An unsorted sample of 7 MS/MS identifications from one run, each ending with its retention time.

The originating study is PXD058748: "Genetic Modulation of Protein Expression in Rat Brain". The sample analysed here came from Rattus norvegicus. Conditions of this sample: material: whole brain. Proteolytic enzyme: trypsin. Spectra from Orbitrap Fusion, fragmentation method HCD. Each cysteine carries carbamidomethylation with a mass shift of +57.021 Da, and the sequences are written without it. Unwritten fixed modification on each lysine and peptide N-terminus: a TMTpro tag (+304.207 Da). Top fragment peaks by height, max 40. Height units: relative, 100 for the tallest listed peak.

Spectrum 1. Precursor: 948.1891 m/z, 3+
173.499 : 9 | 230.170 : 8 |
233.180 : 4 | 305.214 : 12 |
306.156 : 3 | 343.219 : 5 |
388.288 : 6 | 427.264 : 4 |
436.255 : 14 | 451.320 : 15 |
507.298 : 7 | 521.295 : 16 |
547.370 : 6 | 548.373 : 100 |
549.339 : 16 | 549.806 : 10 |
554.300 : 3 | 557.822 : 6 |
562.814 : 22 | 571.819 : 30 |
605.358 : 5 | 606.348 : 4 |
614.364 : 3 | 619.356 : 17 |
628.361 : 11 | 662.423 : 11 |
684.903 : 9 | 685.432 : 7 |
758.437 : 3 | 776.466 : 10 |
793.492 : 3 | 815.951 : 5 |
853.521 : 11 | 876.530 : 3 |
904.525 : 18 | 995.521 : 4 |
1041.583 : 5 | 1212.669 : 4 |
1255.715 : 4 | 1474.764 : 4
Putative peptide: MLINQHTLIFDGSTNPAHPK
Match probability: 99%
Explained peaks: 548.37: y2 | 571.82: b7 2+ | 562.81: b7-H2O 2+ | 904.53: b5 | 619.36: b8-H2O 2+ | 521.30: b6 2+ | 549.34: b2 | 451.32: y1 | 436.26: b1 | 305.21: cleaved tag | 628.36: b8 2+ | 853.52: y5 | 662.42: b3 | 776.47: b4 | 684.90: b9 2+ | 685.43: y3 | 343.22: y3 2+ | 1041.58: b6 | 815.95: b11 2+ | 995.52: b15 2+ | 1212.67: y9 | 1474.76: y11 | 1255.72: b8 | 427.26: y5 2+ | 306.16: internal PAH | 876.53: a5 | 758.44: b10 2+
Recorded at 73.6 min

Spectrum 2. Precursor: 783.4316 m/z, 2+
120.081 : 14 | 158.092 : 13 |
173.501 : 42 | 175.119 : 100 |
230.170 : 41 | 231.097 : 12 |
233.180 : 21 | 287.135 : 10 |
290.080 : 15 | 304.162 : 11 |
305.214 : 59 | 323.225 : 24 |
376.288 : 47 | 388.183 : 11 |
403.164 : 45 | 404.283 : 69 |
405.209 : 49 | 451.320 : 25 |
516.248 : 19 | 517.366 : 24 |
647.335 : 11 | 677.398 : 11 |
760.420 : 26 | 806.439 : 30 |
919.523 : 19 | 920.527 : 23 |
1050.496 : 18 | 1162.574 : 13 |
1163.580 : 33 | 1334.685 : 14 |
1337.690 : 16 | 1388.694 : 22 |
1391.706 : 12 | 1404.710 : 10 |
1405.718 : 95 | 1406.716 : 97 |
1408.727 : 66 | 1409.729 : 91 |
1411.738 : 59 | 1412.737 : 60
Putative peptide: VICELLETER
Match probability: 99%
Explained peaks: 175.12: y1 | 404.28: b1 | 305.21: cleaved tag | 405.21: y3 | 376.29: a1 | 403.16: internal ICE | 806.44: b4 | 760.42: y6 | 517.37: b2 | 919.52: b5 | 516.25: internal ICEL | 158.09: y1-NH3 | 1162.57: y9 | 677.40: b3 | 388.18: y3-NH3 | 647.34: y5 | 304.16: y2 | 287.14: y2-NH3
Recorded at 90.7 min

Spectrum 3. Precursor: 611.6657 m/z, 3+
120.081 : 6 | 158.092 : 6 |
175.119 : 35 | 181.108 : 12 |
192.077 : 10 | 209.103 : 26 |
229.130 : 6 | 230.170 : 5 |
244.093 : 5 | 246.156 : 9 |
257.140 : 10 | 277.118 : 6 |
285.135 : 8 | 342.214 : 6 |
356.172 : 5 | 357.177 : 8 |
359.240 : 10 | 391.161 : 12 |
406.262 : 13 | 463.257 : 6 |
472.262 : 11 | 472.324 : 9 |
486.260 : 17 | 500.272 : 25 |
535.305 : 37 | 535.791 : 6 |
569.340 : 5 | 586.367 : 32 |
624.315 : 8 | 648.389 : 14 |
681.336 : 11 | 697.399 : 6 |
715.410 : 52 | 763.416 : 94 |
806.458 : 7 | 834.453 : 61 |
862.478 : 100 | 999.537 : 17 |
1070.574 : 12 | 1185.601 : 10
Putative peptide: TELDAHFENLLAR
Match probability: 99%
Explained peaks: 862.48: y7 | 763.42: b4 | 834.45: b5 | 715.41: y6 | 535.31: b2 | 175.12: y1 | 586.37: y5 | 209.10: internal AH | 500.27: y8 2+ | 999.54: y8 | 486.26: b6 2+ | 648.39: b3 | 406.26: b1 | 391.16: internal FEN | 181.11: internal AH-CO | 1070.57: y9 | 681.34: b9 2+ | 359.24: y3 | 1185.60: y10 | 257.14: internal HF-CO | 246.16: y2 | 472.32: y4 | 624.32: b8 2+ | 285.14: internal HF | 357.18: internal ENL | 806.46: a5 | 535.79: y9 2+ | 229.13: y2-NH3 | 277.12: internal FE | 158.09: y1-NH3 | 120.08: F immonium | 342.21: y3-NH3 | 697.40: y6-H2O | 356.17: internal AHF | 569.34: y5-NH3 | 244.09: internal EN
Recorded at 75.9 min

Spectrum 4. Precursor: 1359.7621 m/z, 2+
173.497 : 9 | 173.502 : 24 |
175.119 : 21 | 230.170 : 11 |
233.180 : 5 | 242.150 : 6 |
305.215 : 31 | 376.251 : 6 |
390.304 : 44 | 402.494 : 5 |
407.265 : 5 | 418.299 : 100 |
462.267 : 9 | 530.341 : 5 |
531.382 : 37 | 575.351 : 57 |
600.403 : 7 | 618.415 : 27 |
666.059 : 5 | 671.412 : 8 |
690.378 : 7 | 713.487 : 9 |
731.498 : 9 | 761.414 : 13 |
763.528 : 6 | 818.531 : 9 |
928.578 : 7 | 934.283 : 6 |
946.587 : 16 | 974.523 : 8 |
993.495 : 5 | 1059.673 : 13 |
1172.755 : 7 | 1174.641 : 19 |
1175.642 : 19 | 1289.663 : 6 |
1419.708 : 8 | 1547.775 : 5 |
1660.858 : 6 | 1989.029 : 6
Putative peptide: IISLSQLLQEDSLNVADLSSLR
Match probability: 99%
Explained peaks: 418.30: b1 | 575.35: y5 | 390.30: a1 | 531.38: b2 | 305.22: cleaved tag | 618.42: b3 | 175.12: y1 | 1175.64: y11 M+1 | 1174.64: y11 | 946.59: b6 | 1059.67: b7 | 761.41: y7 | 462.27: y4 | 818.53: b5 | 713.49: b4-H2O | 731.50: b4 | 974.52: y9 | 600.40: b3-H2O | 690.38: y6 | 928.58: b6-H2O | 1172.76: b8 | 242.15: internal QL | 1289.66: y12
Recorded at 101.9 min

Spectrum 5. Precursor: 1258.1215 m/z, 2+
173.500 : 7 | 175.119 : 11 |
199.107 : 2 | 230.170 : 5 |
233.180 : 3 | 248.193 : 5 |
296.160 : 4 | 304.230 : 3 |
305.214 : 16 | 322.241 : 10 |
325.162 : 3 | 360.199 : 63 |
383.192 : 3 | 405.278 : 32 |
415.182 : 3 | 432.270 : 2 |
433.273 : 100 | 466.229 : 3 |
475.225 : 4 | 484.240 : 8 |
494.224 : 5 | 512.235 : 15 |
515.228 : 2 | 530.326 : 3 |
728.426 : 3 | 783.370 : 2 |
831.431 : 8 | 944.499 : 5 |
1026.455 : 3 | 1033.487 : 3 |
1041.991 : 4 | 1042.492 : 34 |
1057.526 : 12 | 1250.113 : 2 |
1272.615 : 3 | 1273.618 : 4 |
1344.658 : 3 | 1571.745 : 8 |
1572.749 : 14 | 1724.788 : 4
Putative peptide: QPPTSEPMASQPEGSLVDGQR
Match probability: 99%
Explained peaks: 433.27: b1 | 360.20: y3 | 405.28: a1 | 305.21: cleaved tag | 512.24: internal PPTSE | 1572.75: y15 M+1 | 1057.53: y10 | 175.12: y1 | 831.43: y8 | 1571.75: y15 | 484.24: internal PEGSL | 944.50: b6 | 1273.62: y12 M+1 | 296.16: internal PPT | 475.23: y4 | 1041.99: y20 2+ | 383.19: internal PPTS | 415.18: internal PTSE | 1272.62: y12 | 530.33: b2 | 728.43: b4 | 199.11: internal PT | 515.23: internal PMASQ
Recorded at 42.0 min

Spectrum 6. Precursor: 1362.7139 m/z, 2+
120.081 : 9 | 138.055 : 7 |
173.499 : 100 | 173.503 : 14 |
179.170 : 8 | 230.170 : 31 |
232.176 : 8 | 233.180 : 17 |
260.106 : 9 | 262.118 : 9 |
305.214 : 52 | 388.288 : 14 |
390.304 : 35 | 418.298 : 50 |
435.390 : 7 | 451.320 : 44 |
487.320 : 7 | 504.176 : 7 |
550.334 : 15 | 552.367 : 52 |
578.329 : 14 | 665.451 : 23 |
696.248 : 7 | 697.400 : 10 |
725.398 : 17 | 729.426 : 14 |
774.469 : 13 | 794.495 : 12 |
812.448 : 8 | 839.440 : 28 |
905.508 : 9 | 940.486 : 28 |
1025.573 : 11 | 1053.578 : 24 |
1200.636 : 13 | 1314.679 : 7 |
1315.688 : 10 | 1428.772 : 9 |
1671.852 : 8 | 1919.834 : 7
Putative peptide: LCFNTLFNLEDMQEITK
Match probability: 99%
Explained peaks: 552.37: y2 | 305.21: cleaved tag | 418.30: b1 | 451.32: y1 | 390.30: a1 | 940.49: b5 | 839.44: b4 | 1053.58: b6 | 665.45: y3 | 725.40: b3 | 550.33: a2 | 578.33: b2 | 1200.64: b7 | 794.50: y4 | 1025.57: a6 | 697.40: a3 | 1315.69: b8 M+1 | 260.11: internal MQ | 120.08: F immonium | 262.12: internal FN | 1314.68: b8 | 504.18: internal EDMQ
Recorded at 99.1 min

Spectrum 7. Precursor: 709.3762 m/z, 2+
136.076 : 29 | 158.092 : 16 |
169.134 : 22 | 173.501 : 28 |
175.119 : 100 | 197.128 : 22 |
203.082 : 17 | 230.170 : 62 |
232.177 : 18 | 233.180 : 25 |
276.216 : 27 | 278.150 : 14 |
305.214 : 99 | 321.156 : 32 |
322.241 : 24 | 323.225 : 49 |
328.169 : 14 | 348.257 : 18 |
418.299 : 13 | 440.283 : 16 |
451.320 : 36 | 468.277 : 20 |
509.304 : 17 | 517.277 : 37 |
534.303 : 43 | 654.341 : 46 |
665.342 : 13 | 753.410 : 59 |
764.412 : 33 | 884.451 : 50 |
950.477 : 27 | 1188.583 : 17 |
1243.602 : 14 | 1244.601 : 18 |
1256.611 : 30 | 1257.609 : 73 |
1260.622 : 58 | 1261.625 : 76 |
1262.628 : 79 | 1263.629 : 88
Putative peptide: YGEVMPVYR
Match probability: 99%
Explained peaks: 175.12: y1 | 305.21: cleaved tag | 753.41: b4 | 884.45: b5 | 654.34: b3 | 534.30: y4 | 517.28: y4-NH3 | 764.41: y6 | 321.16: y2-NH3 | 136.08: Y immonium | 950.48: y8 | 468.28: b1 | 440.28: a1 | 158.09: y1-NH3 | 328.17: internal VMP | 665.34: y5
Recorded at 50.5 min